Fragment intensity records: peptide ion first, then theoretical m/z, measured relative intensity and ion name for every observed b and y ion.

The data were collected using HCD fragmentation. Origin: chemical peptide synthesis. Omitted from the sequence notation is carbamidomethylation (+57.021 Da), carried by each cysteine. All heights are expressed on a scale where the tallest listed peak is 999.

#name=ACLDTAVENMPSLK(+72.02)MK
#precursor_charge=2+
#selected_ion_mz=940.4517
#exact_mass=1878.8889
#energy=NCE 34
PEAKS
775.438, int 999 <y6>
478.269, int 563 <y3>
278.153, int 248 <y2>
1149.564, int 220 <y9>
591.353, int 193 <y4>
1020.522, int 190 <y8>
1248.633, int 169 <y10>
906.479, int 162 <y7>
147.113, int 154 <y1>
678.385, int 116 <y5>
1319.670, int 107 <y11>
1420.717, int 66 <y12>
1535.744, int 65 <y13>

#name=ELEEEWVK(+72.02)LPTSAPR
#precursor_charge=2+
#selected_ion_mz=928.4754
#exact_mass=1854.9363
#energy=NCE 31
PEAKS
628.341, int 999 <y6>
941.541, int 638 <y8>
741.425, int 544 <y7>
1040.610, int 424 <y9>
1226.689, int 239 <y10>
175.119, int 227 <y1>
272.172, int 199 <y2>
243.134, int 159 <b2>
372.177, int 147 <b3>
816.341, int 116 <b6>
501.219, int 108 <b4>
1355.732, int 103 <y11>
343.209, int 92 <y3>
630.262, int 92 <b5>
430.241, int 82 <y4>
915.409, int 53 <b7>
1484.774, int 47 <y12>
1115.526, int 43 <b8>
531.289, int 40 <y5>
1613.817, int 27 <y13>
558.266, int 22 <b8^2>
807.412, int 16 <y13^2>
1426.710, int 2 <b11>

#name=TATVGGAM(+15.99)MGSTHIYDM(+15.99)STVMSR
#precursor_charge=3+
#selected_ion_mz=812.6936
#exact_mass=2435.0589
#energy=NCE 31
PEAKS
1032.436, int 999 <y19^2>
173.092, int 968 <b2>
175.119, int 769 <y1>
274.140, int 531 <b3>
1105.465, int 394 <y9>
939.896, int 359 <y16^2>
866.379, int 195 <y15^2>
800.858, int 193 <y14^2>
805.353, int 169 <b16^2>
975.415, int 168 <y17^2>
262.151, int 160 <y2>
1132.494, int 129 <y21^2>
1355.608, int 121 <y11>
1003.926, int 116 <y18^2>
1218.524, int 114 <b13>
1218.549, int 114 <y10>
827.375, int 85 <y7>
942.402, int 81 <y8>
492.260, int 80 <y4>
680.340, int 74 <y6>
393.191, int 67 <y3>
678.308, int 65 <y11^2>
553.236, int 60 <y9^2>
1087.965, int 52 <b21^2>
373.208, int 46 <b4>
593.308, int 46 <y5>
297.157, int 45 <y5^2>
414.191, int 38 <y7^2>
1600.709, int 33 <y14>
705.324, int 32 <b8>
1456.656, int 24 <y12>
430.230, int 23 <b5>
1609.698, int 18 <b16>

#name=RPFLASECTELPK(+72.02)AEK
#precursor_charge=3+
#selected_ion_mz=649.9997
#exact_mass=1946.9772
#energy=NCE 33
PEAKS
644.361, int 999 <y5>
801.425, int 424 <b7>
757.445, int 292 <y6>
585.351, int 259 <b5>
147.113, int 228 <y1>
672.383, int 196 <b6>
886.488, int 190 <y7>
987.536, int 184 <y8>
514.314, int 157 <b4>
347.193, int 116 <y3>
322.684, int 102 <y5^2>
547.309, int 90 <y4>
961.456, int 79 <b8>
1062.504, int 39 <b9>
401.230, int 38 <b3>
254.161, int 31 <b2>
379.226, int 27 <y6^2>
293.179, int 22 <b5^2>

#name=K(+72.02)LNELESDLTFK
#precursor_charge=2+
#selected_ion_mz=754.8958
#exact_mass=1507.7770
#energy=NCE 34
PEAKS
1195.584, int 999 <y10>
839.415, int 480 <y7>
952.499, int 428 <y8>
314.207, int 389 <b2>
710.372, int 343 <y6>
428.250, int 317 <b3>
1308.668, int 297 <y11>
395.229, int 281 <y3>
147.113, int 275 <y1>
1081.541, int 275 <y9>
508.313, int 247 <y4>
294.181, int 241 <y2>
557.293, int 140 <b4>
623.340, int 88 <y5>
670.377, int 53 <b5>

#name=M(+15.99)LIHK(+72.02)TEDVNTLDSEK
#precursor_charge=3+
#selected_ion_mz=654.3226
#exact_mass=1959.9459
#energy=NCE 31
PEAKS
806.389, int 999 <y7>
147.113, int 763 <y1>
692.346, int 620 <y6>
528.755, int 570 <b8^2>
1056.503, int 556 <b8>
591.298, int 553 <y5>
363.187, int 385 <y3>
471.242, int 301 <b7^2>
478.214, int 292 <y4>
905.457, int 279 <y8>
511.270, int 273 <b4>
261.127, int 207 <b2>
374.211, int 181 <b3>
1155.571, int 161 <b9>
1020.484, int 147 <y9>
812.433, int 139 <b6>
510.746, int 122 <y9^2>
850.921, int 112 <y14^2>
276.155, int 92 <y2>
711.386, int 89 <b5>
406.720, int 76 <b6^2>
453.232, int 59 <y8^2>
941.476, int 59 <b7>
578.289, int 29 <b9^2>
403.698, int 28 <y7^2>
346.677, int 16 <y6^2>
725.849, int 13 <y12^2>
1250.575, int 9 <y11>

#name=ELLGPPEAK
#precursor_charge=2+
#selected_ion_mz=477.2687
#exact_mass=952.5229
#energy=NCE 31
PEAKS
147.113, int 999 <y1>
598.320, int 205 <y6>
541.298, int 193 <y5>
711.404, int 109 <y7>
243.134, int 106 <b2>
347.193, int 80 <y3>
271.153, int 68 <y5^2>
413.239, int 57 <b4>
444.245, int 50 <y4>
356.205, int 33 <y7^2>
218.150, int 20 <y2>
299.663, int 8 <y6^2>
736.388, int 4 <b7>

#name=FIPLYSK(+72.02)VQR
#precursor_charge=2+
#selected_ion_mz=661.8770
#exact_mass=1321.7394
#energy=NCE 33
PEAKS
852.457, int 999 <y6>
1062.594, int 818 <y8>
965.541, int 389 <y7>
531.801, int 376 <y8^2>
689.394, int 327 <y5>
261.160, int 178 <b2>
175.119, int 165 <y1>
402.246, int 73 <y3>
602.362, int 70 <y4>
303.178, int 45 <y2>
426.732, int 38 <y6^2>

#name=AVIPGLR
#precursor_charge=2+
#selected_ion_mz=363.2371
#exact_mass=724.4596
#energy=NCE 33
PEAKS
442.277, int 999 <y4>
171.113, int 300 <b2>
555.361, int 235 <y5>
175.119, int 228 <y1>
221.642, int 177 <y4^2>
345.224, int 142 <y3>
288.203, int 25 <y2>
654.430, int 11 <y6>

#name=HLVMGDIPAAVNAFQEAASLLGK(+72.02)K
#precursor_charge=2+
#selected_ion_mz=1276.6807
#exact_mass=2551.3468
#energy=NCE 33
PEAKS
251.150, int 999 <b2>
653.308, int 771 <b6>
350.219, int 438 <b3>
766.392, int 346 <b7>
404.250, int 276 <y3>
717.451, int 229 <y6>
517.334, int 176 <y4>
347.229, int 171 <y2>
1786.970, int 162 <y17>
147.113, int 154 <y1>
859.525, int 143 <y8>
1448.774, int 110 <y13>
481.259, int 103 <b4>
645.337, int 82 <b13^2>

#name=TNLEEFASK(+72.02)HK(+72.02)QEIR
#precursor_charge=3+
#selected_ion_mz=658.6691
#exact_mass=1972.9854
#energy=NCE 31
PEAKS
216.098, int 999 <b2>
758.891, int 568 <y11^2>
879.955, int 454 <y13^2>
694.370, int 381 <y10^2>
175.119, int 377 <y1>
823.413, int 375 <y12^2>
882.479, int 362 <y6>
620.836, int 351 <y9^2>
288.203, int 219 <y2>
585.317, int 191 <y8^2>
329.182, int 136 <b3>
745.420, int 133 <y5>
1082.595, int 101 <y7>
1169.627, int 88 <y8>
458.225, int 82 <b4>
545.304, int 63 <y4>
1240.664, int 60 <y9>
417.246, int 56 <y3>
936.976, int 39 <y14^2>
843.902, int 38 <b13^2>
541.801, int 25 <y7^2>
1229.580, int 14 <b10>
441.743, int 14 <y6^2>
734.336, int 12 <b6>